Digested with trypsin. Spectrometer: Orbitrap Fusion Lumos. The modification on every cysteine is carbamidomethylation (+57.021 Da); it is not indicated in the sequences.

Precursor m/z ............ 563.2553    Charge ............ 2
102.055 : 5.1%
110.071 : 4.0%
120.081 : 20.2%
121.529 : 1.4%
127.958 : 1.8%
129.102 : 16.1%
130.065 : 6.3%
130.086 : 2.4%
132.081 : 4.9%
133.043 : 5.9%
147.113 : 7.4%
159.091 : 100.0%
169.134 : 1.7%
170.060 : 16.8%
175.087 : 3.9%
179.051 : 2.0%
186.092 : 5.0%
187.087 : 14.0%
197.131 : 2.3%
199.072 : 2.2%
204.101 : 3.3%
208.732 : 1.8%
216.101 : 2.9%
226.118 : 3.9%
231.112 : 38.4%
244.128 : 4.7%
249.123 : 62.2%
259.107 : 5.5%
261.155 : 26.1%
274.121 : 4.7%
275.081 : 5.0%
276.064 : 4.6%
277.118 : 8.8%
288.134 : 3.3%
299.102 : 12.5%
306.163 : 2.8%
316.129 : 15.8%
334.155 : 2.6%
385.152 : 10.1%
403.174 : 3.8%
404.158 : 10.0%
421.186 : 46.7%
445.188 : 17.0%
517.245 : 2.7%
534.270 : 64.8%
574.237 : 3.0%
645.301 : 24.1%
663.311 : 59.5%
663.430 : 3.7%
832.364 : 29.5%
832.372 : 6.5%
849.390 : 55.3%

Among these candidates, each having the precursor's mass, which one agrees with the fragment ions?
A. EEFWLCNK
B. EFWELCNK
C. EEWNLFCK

Choice B (EFWELCNK).

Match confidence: 99%
What each peak is: [(102.06, "a1"), (120.08, "imm F"), (129.10, "y1-H2O"), (130.09, "y1-NH3"), (133.04, "imm C(cam)"), (147.11, "y1"), (159.09, "imm W"), (244.13, "y2-NH3"), (249.12, "a2"), (259.11, "b2-H2O"), (261.16, "y2"), (274.12, "LC internal"), (275.08, "CN internal"), (277.12, "b2"), (288.13, "WE-CO internal"), (316.13, "WE internal"), (334.16, "FW internal"), (403.17, "y3-H2O"), (404.16, "y3-NH3"), (421.19, "y3"), (445.19, "b3-H2O"), (517.25, "y4-NH3"), (534.27, "y4"), (574.24, "b4-H2O"), (645.30, "y5-H2O"), (663.31, "y5"), (832.36, "y6-NH3"), (849.39, "y6")]